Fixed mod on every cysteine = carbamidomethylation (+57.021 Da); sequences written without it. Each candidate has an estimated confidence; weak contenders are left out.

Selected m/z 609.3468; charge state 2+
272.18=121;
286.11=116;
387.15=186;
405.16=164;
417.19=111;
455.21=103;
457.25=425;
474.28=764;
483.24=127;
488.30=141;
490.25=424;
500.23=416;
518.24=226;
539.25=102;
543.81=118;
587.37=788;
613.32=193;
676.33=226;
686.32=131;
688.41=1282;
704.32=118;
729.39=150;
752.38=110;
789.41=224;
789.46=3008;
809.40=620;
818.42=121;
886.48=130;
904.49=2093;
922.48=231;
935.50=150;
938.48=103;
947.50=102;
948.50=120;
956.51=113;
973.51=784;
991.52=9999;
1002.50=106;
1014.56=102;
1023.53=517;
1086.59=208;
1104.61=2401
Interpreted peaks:
| m/z | ion |
|---|---|
| 474.28 | y3 +WLR |
| 587.37 | y4 +L |
| 688.41 | y5 +T |
| 789.46 | y6 +T |
| 904.49 | y7 +D |
| 991.52 | y8 +S |
| 1104.61 | y9 +L |
| 457.25 | y3-NH3 |
| 886.48 | y7-H2O |
| 973.51 | y8-H2O |
| 1086.59 | y9-H2O |
| 613.32 | b6-H2O |
| 405.16 | int(SDTT) |
Possible sequences:
* ILSDTTLWLR, very high, 99%
Modified residues: none
Chemical formula: C56H92N14O16
Calculated monoisotopic mass: 1216.6816 Da
Matched intensity: 80%
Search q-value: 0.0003
Species: Mus musculus
Order not fixed by the main ion series: W8-R10

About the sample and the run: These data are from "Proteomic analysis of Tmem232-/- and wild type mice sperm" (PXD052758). Species sampled: Mus musculus. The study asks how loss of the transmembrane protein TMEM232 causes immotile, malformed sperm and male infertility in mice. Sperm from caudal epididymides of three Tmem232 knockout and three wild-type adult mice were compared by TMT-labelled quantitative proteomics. The sample: material: sperm from caudal epididymis; time: 8 weeks old; multiplexed genotypes: Tmem232 knockout and wild type. Cleavage enzyme: trypsin. These spectra were measured on timsTOF Pro. Note that fragments of known charge are reported as if singly charged.